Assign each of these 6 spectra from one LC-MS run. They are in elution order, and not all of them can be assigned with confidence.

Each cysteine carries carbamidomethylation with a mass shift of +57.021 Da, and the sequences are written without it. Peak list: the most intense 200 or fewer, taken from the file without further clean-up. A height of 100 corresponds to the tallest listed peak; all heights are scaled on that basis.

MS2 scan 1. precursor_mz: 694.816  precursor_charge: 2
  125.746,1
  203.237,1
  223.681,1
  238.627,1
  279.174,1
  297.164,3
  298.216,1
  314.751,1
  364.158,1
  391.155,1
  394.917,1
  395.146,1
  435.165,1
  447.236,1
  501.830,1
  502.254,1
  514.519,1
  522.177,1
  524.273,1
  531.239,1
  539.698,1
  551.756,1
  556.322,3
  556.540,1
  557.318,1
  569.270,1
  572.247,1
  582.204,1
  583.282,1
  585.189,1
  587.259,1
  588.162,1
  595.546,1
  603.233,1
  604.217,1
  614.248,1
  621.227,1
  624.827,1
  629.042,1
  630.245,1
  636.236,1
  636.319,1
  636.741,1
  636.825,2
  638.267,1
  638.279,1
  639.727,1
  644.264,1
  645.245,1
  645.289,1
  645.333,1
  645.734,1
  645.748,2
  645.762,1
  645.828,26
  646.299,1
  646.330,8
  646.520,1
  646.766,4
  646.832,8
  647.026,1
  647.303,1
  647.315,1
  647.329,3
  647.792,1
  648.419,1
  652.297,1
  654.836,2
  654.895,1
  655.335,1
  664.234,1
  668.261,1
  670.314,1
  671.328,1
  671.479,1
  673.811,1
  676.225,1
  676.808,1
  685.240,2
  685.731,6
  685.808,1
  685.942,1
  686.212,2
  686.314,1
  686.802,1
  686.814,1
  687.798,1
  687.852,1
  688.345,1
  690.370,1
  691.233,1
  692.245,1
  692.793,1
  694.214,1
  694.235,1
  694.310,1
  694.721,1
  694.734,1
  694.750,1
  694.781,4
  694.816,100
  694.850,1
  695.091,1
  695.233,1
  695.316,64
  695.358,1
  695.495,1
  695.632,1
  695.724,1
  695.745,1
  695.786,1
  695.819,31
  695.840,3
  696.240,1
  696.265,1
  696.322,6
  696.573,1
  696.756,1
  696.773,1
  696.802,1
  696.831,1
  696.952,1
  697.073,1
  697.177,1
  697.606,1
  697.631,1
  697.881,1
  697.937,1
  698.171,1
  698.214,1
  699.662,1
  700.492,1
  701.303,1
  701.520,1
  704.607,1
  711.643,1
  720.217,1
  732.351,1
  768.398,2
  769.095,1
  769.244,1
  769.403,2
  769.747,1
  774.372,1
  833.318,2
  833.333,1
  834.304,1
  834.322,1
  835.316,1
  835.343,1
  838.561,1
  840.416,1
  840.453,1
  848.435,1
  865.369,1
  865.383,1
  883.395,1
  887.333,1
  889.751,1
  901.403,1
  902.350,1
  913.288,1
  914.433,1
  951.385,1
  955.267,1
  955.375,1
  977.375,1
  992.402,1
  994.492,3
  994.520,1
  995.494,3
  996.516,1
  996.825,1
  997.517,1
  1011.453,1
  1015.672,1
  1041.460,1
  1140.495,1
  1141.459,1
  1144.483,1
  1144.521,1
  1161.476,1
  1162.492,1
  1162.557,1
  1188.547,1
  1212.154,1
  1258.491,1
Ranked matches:
1. RAS[+79.9663]PEPDAAAAPR: 0.90
Calculated monoisotopic mass: 1387.6245 Da
Intensity explained: 43%
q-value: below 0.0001
Taxon: Homo sapiens
Peak identities:
ion	m/z
b3-H3PO4	297.164
b3	395.146
y6	556.322
y11-H2O²⁺	572.247
b5-H2O	603.233
b5-NH3	604.217
b5	621.227
precursor-H3PO4²⁺	645.828
precursor-H3PO4²⁺ 13C	646.330
precursor-H3PO4²⁺ 13C2	646.832
precursor-H2O²⁺	685.808
precursor-H2O²⁺ 13C	686.314
precursor-H2O²⁺ 13C2	686.814
precursor²⁺	694.816
y8	768.398
b7	833.318
b7 13C	834.322
b8-NH3	887.333
y10	994.492
y10 13C	995.494
y11-NH3	1144.483
y11	1161.476

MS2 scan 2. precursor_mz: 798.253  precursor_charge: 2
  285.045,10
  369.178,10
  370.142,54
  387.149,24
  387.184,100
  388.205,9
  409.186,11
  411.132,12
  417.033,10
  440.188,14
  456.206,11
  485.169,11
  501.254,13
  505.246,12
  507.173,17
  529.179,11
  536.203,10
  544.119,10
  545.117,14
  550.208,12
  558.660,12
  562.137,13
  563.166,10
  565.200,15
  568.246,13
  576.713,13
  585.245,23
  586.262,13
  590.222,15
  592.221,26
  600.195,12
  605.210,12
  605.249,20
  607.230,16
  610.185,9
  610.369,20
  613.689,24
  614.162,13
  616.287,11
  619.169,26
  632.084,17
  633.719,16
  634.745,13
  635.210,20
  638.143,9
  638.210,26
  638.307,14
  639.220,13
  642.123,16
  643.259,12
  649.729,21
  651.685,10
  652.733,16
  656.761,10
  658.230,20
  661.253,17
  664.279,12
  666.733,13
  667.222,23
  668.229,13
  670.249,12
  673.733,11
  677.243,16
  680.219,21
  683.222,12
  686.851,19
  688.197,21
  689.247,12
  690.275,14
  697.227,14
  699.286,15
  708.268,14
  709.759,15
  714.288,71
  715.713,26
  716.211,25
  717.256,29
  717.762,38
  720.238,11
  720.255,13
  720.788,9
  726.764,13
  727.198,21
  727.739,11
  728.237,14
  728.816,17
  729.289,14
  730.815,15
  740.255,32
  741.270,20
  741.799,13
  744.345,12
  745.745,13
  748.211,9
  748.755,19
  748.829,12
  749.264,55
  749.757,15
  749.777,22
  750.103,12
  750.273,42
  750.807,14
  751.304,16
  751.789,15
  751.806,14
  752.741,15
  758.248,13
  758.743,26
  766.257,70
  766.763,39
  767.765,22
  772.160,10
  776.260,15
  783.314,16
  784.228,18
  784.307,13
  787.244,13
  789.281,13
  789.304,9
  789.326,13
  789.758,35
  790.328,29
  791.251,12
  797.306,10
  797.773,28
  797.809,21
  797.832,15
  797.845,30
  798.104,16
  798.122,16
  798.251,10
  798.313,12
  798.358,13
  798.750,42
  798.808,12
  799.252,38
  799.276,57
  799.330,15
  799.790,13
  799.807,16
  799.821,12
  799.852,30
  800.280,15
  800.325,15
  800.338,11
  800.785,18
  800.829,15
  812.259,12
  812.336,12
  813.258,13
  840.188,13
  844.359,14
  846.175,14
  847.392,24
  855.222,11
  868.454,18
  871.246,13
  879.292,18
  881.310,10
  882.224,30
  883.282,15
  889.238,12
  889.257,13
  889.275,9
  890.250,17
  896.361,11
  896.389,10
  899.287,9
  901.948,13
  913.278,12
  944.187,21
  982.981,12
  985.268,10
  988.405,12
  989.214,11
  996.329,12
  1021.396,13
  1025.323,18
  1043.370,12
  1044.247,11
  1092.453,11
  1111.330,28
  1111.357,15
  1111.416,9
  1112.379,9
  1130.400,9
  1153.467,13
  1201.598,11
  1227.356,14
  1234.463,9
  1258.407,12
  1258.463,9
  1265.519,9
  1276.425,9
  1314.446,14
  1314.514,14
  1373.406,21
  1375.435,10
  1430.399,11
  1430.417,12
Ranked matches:
1. S[+79.9663]QEES[+79.9663]PEEDTER: 0.40
2. SQEES[+79.9663]PEEDT[+79.9663]ER: 0.15
3. S[+79.9663]QEESPEEDT[+79.9663]ER: 0.05
Peak identities (first sequence):
ion	m/z
b6-H3PO4	720.238
precursor-H3PO4²⁺	749.264
precursor-NH3²⁺	789.758

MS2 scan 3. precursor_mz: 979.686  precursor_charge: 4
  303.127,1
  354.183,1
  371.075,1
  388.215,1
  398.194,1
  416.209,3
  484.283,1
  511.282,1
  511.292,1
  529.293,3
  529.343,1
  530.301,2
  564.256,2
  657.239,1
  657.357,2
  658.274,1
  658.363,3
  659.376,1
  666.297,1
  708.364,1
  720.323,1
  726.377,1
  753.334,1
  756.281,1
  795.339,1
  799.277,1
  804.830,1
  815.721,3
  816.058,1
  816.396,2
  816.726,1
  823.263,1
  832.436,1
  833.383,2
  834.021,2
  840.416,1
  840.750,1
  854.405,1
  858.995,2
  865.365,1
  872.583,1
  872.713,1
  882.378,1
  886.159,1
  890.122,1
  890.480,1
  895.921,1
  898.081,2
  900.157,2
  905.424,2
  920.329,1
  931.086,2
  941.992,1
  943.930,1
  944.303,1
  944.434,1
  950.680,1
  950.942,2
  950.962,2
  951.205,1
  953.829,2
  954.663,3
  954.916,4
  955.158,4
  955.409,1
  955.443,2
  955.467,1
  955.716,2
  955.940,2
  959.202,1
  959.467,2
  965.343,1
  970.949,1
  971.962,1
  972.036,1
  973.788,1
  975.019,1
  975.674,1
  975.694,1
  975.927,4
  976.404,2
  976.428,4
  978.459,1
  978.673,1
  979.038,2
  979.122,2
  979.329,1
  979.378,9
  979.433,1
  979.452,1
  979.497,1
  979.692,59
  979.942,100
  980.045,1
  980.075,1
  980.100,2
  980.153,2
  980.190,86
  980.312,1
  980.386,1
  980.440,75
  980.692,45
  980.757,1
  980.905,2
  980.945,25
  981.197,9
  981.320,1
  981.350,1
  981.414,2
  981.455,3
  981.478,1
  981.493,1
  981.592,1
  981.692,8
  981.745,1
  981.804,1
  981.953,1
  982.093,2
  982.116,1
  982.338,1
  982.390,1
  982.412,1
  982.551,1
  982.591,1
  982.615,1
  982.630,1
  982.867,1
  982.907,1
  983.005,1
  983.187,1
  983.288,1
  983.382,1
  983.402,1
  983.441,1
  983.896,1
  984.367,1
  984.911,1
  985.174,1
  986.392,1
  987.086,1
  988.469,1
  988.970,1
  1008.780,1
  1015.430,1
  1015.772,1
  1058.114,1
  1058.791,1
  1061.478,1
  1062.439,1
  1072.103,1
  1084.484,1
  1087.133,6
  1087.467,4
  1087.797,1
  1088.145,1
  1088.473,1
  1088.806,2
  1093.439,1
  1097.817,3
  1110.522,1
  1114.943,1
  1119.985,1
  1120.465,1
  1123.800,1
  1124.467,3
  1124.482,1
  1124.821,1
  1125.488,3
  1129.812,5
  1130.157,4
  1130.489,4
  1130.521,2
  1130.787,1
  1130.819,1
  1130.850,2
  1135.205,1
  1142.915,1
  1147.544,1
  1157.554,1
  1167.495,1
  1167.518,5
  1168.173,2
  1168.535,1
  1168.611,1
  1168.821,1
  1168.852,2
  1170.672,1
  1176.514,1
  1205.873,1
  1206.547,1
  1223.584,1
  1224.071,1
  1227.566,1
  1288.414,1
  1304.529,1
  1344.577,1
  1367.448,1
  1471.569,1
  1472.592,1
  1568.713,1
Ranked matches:
1. SGSALLQSQSSTEDPKDEPAELKPDSEDLS[+79.9663]SQSSASK: 0.10
2. SGSALLQSQSSTEDPKDEPAELKPDSEDLSSQS[+79.9663]SASK: 0.10
3. SGSALLQSQSSTEDPKDEPAELKPDSEDLSS[+79.9663]QSSASK: 0.10
4. SGSALLQSQSSTEDPKDEPAELKPDSEDLSSQSS[+79.9663]ASK: 0.10
Peak identities (first sequence):
ion	m/z
b4	303.127
a5	388.215
b5-H2O	398.194
b5	416.209
b6-H2O	511.282
b6	529.293
b7	657.357
b8-H2O	726.377
b10	959.467
y28³⁺	1015.430
y28³⁺ 13C	1015.772
y29³⁺	1058.114
y30³⁺	1087.133
y30³⁺ 13C	1087.467
y30³⁺ 13C2	1087.797
y31³⁺	1129.812
b12-NH3	1130.521
b12	1147.544
y32³⁺	1167.518

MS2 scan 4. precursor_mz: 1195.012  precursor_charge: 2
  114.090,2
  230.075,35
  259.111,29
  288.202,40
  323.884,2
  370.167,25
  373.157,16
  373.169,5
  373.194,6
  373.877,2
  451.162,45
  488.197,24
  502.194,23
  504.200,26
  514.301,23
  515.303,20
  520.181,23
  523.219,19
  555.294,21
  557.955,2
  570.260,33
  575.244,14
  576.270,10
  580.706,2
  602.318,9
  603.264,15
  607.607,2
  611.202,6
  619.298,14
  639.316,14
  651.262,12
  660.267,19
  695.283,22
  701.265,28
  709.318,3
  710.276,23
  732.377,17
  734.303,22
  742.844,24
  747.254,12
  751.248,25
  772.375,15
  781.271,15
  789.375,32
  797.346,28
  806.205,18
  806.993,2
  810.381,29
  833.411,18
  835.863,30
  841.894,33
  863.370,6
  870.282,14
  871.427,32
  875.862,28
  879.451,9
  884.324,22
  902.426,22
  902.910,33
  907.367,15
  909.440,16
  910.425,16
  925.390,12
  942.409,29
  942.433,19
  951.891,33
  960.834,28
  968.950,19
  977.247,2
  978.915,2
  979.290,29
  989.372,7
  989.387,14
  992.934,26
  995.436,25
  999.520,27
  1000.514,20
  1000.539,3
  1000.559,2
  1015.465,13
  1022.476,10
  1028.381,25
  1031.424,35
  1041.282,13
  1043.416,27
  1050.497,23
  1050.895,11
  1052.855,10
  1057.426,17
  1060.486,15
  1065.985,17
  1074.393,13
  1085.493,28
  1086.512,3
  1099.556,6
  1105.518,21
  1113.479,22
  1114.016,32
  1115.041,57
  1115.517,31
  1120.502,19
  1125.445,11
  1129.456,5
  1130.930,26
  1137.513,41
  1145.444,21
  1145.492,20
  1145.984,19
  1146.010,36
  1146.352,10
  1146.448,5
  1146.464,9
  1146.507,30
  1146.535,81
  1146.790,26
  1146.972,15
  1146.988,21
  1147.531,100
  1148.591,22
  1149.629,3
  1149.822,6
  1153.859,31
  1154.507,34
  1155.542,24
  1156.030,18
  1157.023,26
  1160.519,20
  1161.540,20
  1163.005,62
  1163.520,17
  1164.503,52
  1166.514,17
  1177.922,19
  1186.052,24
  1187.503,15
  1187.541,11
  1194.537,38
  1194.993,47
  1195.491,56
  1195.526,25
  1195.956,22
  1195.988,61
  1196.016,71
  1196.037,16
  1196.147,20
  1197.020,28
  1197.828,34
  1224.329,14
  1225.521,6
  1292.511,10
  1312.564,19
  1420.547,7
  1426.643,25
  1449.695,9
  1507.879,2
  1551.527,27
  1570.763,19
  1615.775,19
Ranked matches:
1. DKEDPQEM[+15.9949]PHS[+79.9663]PLGSMPEIR: 0.90
Calculated monoisotopic mass: 2388.0127 Da
Intensity explained: 14%
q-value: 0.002
Taxon: Homo sapiens
Peak identities:
ion	m/z
y2	288.202
b3	373.169
b4	488.197
y4	514.301
y10-NH3²⁺	575.244
b12-H3PO4²⁺	695.283
y6	732.377
y7-NH3	772.375
y16-H3PO4²⁺	902.426
b8-CH4SO	925.390
y16-H2O²⁺	942.409
b8	989.387
y9	999.520
y9 13C	1000.514
y19²⁺	1137.513
precursor-H3PO4²⁺	1146.010
precursor-CH4SO²⁺	1163.005
y10	1166.514
b11-H3PO4	1292.511
y13-H3PO4	1449.695

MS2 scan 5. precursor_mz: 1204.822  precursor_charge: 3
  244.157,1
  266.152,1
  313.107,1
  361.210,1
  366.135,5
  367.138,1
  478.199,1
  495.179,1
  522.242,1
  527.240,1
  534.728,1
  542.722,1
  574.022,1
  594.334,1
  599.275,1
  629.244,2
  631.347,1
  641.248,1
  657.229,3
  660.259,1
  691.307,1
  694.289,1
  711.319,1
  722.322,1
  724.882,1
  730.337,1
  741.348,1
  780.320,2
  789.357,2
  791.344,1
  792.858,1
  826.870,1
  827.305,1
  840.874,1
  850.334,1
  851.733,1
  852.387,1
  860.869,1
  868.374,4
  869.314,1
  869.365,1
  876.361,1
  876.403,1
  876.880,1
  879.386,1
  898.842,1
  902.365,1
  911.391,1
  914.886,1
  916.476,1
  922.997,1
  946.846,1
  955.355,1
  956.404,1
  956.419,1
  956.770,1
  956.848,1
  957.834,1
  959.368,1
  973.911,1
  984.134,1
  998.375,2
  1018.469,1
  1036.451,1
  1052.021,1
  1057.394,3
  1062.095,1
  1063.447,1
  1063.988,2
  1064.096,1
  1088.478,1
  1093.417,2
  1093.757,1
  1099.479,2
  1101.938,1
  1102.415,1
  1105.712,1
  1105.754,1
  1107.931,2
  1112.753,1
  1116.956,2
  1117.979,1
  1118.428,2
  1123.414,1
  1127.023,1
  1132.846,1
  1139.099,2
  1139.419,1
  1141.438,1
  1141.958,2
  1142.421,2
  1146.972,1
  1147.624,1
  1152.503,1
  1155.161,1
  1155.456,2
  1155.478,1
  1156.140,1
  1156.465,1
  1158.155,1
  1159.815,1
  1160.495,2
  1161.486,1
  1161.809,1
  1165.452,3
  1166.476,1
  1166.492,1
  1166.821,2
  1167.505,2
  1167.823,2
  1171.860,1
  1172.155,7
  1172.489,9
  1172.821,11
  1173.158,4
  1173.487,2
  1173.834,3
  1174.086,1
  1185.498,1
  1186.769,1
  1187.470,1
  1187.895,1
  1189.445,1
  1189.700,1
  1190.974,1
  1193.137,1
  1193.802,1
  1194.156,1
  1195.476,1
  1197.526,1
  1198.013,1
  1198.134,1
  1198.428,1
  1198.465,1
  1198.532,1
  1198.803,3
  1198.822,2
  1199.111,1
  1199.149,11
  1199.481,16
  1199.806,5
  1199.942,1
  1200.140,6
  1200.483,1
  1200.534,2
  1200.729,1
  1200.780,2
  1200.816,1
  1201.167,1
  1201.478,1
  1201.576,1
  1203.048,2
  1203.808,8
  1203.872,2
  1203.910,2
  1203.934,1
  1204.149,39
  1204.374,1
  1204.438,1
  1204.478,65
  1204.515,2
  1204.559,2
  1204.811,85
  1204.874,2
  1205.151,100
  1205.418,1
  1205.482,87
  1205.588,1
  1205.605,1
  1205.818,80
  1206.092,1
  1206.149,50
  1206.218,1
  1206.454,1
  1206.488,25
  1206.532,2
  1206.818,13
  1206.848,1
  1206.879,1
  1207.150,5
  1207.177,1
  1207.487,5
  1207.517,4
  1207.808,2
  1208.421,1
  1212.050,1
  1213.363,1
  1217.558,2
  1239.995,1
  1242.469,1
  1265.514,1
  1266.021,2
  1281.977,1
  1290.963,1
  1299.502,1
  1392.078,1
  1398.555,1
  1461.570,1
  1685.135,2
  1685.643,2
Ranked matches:
1. NQHCTNISELSNTS[+79.9663]ENDEQNAEDLDDSDLPK: 0.40
2. NQHCTNISELS[+79.9663]NTSENDEQNAEDLDDSDLPK: 0.30
3. NQHCTNISELSNT[+79.9663]SENDEQNAEDLDDSDLPK: 0.15
Taxon: Homo sapiens
Peak identities (first sequence):
ion	m/z
b8²⁺	478.199
b9²⁺	542.722
b10²⁺	599.275
b5	641.248
b12-NH3²⁺	691.307
y13²⁺	730.337
y7	789.357
b7	868.374
b16-NH3²⁺	946.846
b16²⁺	955.355
y17²⁺	973.911
y18²⁺	1057.394
y19²⁺	1107.931
b19²⁺	1141.438
precursor-H3PO4³⁺	1172.155
precursor-H3PO4³⁺ 13C	1172.489
precursor-H3PO4³⁺ 13C2	1172.821
precursor-H3PO4³⁺ 13C3	1173.158
b20-H2O²⁺	1189.445
b10	1197.526
precursor-H2O³⁺	1198.822
precursor-NH3³⁺	1199.149
precursor-NH3³⁺ 13C	1199.481
precursor-NH3³⁺ 13C2	1199.806
y21-NH3²⁺	1199.942
precursor-NH3³⁺ 13C3	1200.140
y11-NH3	1200.534
y11	1217.558
b25-NH3²⁺	1461.570
b29²⁺	1685.135
b29²⁺ 13C	1685.643

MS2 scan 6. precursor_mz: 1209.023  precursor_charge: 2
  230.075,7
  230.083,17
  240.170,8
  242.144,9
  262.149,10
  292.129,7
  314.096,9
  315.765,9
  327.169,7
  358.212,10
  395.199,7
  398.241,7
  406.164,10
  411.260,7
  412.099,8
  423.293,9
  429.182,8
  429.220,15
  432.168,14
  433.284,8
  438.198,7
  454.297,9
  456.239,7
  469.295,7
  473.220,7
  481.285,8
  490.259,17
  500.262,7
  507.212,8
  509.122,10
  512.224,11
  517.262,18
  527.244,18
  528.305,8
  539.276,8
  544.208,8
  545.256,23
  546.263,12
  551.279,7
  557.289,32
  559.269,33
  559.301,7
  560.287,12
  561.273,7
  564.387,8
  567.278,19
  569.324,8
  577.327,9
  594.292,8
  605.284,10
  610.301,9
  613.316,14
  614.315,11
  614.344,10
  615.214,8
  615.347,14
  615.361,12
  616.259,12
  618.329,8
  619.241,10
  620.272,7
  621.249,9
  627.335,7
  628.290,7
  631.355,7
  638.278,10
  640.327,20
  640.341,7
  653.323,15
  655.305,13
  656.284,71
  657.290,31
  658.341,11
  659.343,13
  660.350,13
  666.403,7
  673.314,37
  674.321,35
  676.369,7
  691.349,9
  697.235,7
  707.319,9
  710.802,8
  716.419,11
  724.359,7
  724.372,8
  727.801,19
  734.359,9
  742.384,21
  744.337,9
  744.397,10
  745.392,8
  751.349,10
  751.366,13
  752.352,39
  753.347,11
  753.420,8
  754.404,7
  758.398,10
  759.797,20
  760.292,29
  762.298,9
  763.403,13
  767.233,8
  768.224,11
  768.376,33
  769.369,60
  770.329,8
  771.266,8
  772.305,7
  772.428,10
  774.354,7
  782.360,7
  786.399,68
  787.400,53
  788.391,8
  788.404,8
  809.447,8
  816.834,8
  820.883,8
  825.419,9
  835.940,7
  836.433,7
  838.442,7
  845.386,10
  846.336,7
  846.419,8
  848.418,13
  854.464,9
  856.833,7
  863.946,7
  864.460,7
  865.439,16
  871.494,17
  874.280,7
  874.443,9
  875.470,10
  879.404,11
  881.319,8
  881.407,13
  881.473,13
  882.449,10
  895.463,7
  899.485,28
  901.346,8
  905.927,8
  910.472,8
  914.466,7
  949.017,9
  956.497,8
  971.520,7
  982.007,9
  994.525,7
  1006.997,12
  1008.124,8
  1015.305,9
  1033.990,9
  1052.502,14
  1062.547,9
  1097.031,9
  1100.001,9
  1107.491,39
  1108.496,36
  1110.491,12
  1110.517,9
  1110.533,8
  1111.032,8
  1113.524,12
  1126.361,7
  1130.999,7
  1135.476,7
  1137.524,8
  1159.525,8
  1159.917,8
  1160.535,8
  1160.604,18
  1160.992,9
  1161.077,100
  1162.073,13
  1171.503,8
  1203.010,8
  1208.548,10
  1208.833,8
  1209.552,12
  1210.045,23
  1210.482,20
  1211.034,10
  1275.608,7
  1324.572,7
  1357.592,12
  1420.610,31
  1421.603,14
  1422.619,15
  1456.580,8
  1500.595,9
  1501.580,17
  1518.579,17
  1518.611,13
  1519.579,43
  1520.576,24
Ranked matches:
1. LQTTDNLLPM[+15.9949]S[+79.9663]PEEFDEVSR: 0.99
Calculated monoisotopic mass: 2416.0505 Da
Intensity explained: 31%
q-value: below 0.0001
Taxon: Homo sapiens
Peak identities:
ion	m/z
b2	242.144
y2	262.149
TTDN internal	432.168
y4	490.259
b5	559.269
y5	605.284
b6-H2O	655.305
b6-NH3	656.284
b6-NH3 13C	657.290
b6	673.314
y12-H3PO4²⁺	710.802
y6-H2O	734.359
y6	752.352
a7	758.398
y12²⁺	759.797
y12²⁺ 13C	760.292
PM[+15.9949]S[+79.9663]PEE internal	767.233
b7-H2O	768.376
b7-NH3	769.369
b7	786.399
b7 13C	787.400
b7 13C2	788.404
y7	881.407
b8-H2O	881.473
b8-NH3	882.449
b8	899.485
y9	1107.491
y9 13C	1108.496
y12-H3PO4	1420.610
y12-H3PO4 13C	1421.603
y12-H2O	1500.595
y12-NH3	1501.580
y12	1518.579

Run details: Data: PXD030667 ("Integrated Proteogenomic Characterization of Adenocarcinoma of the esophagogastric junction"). The sample was sourced from Homo sapiens. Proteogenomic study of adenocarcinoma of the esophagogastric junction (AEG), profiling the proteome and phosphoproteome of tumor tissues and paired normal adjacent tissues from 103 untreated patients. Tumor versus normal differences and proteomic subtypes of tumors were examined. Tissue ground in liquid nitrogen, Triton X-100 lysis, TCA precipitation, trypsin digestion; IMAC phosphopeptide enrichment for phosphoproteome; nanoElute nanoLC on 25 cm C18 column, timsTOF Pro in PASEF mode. The protein sample was treated with trypsin for digestion.